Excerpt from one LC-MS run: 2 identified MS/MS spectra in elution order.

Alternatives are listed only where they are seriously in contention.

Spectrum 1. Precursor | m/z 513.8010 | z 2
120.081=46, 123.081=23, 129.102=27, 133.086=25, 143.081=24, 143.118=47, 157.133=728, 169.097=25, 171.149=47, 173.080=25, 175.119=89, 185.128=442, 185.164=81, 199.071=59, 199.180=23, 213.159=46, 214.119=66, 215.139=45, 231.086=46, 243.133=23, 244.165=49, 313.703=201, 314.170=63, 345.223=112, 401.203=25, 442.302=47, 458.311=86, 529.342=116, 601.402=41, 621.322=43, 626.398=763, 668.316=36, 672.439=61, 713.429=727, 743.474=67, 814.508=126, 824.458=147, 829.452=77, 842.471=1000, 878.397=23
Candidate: ALQ[Deamidated]SPALGLR (prob. 99%)
Observed mass: 1025.587 Da
Interpreted peaks:
120.081=46 = n/a, 123.081=23 = n/a, 129.102=27 = n/a, 133.086=25 = n/a, 143.081=24 = n/a, 143.118=47 = n/a, 157.133=728 = a2, 169.097=25 = int. PA, 171.149=47 = n/a, 173.080=25 = n/a, 175.119=89 = y1, 185.128=442 = b2, 185.164=81 = n/a, 199.071=59 = n/a, 199.180=23 = n/a, 213.159=46 = n/a, 214.119=66 = n/a, 215.139=45 = int. LQ[Deamidated]-CO, 231.086=46 = n/a, 243.133=23 = int. LQ[Deamidated], 244.165=49 = n/a, 313.703=201 = y6 2+, 314.170=63 = b3, 345.223=112 = y3, 401.203=25 = b4, 442.302=47 = n/a, 458.311=86 = y4, 529.342=116 = y5, 601.402=41 = n/a, 621.322=43 = n/a, 626.398=763 = y6, 668.316=36 = n/a, 672.439=61 = n/a, 713.429=727 = y7, 743.474=67 = n/a, 814.508=126 = n/a, 824.458=147 = y8-H2O, 829.452=77 = n/a, 842.471=1000 = y8, 878.397=23 = n/a

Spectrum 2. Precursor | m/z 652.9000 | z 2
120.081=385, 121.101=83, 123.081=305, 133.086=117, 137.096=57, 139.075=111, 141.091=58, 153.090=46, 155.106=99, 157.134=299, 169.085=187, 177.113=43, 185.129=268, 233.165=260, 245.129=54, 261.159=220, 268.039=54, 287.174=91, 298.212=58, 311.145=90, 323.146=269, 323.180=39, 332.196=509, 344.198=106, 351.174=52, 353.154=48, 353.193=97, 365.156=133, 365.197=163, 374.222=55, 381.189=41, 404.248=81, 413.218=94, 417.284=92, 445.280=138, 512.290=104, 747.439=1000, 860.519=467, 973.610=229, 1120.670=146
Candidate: ALFILPFVSVAK (prob. 90%)
Observed mass: 1303.785 Da
Interpreted peaks:
120.081=385 = F immonium, 121.101=83 = n/a, 123.081=305 = n/a, 133.086=117 = n/a, 137.096=57 = n/a, 139.075=111 = n/a, 141.091=58 = n/a, 153.090=46 = n/a, 155.106=99 = n/a, 157.134=299 = a2, 169.085=187 = n/a, 177.113=43 = n/a, 185.129=268 = b2, 233.165=260 = int. LF-CO, 245.129=54 = int. PF, 261.159=220 = int. LF, 268.039=54 = n/a, 287.174=91 = n/a, 298.212=58 = n/a, 311.145=90 = n/a, 323.146=269 = n/a, 323.180=39 = n/a, 332.196=509 = b3, 344.198=106 = int. PFV, 351.174=52 = n/a, 353.154=48 = n/a, 353.193=97 = n/a, 365.156=133 = n/a, 365.197=163 = n/a, 374.222=55 = y7 2+, 381.189=41 = n/a, 404.248=81 = y4, 413.218=94 = n/a, 417.284=92 = a4, 445.280=138 = b4, 512.290=104 = n/a, 747.439=1000 = y7, 860.519=467 = y8, 973.610=229 = y9, 1120.670=146 = y10

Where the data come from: The sample material stems from Homo sapiens. Sample conditions: run type: fraction series; strain: HEK293; material: cells; fraction: 21. Proteolytic enzyme: trypsin. The method of fragmentation was HCD.